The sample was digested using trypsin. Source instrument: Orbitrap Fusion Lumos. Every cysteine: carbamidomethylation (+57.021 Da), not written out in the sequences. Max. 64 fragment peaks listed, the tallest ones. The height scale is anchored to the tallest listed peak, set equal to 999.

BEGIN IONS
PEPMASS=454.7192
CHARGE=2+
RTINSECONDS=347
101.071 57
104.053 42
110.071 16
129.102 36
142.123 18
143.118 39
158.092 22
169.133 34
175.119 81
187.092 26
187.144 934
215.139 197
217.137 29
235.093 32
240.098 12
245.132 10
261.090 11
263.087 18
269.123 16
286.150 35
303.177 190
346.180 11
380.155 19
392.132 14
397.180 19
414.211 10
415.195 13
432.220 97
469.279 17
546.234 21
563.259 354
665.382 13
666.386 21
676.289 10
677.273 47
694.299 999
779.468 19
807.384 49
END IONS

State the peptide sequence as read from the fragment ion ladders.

The precursor sits at m/z 454.7192 with charge 2+, so the neutral mass is 907.424 Da.

y ions read from the C-terminal end; the starting point is water plus a proton (19.018):
y1 175.119: +156.101 = R
y2 303.177: +128.058 = Q
y3 432.220: +129.043 = E
y4 563.259: +131.039 = M
y5 694.299: +131.040 = M
y6 807.384: +113.085 = L/I
Step from the final y ion to the whole peptide (MH+): 101.05 = T

The b ladder begins at 1.007 (a proton) and is read from the N-terminus:
b2 215.139: +214.132 = possibly L/I + T (order not shown)
b3 346.180: +131.041 = M

The matched sequence, TLMMEQR, has a theoretical mass of 907.426 Da. The masses do not tell L from I, so that choice is not read from the ladders.

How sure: confident
Annotated peaks:
- 175.119: y1
- 303.177: y2
- 432.220: y3
- 563.259: y4
- 694.299: y5
- 807.384: y6
- 215.139: b2
- 346.180: b3
- 158.092: y1-NH3
- 286.150: y2-NH3
- 414.211: y3-H2O
- 415.195: y3-NH3
- 546.234: y4-NH3
- 676.289: y5-H2O
- 677.273: y5-NH3
- 187.144: a2
- 217.137: int LM-CO
- 235.093: int MM-CO
- 245.132: int LM
- 261.090: int ME
- 263.087: int MM
- 392.132: int MME
- 101.071: immonium Q
- 104.053: immonium M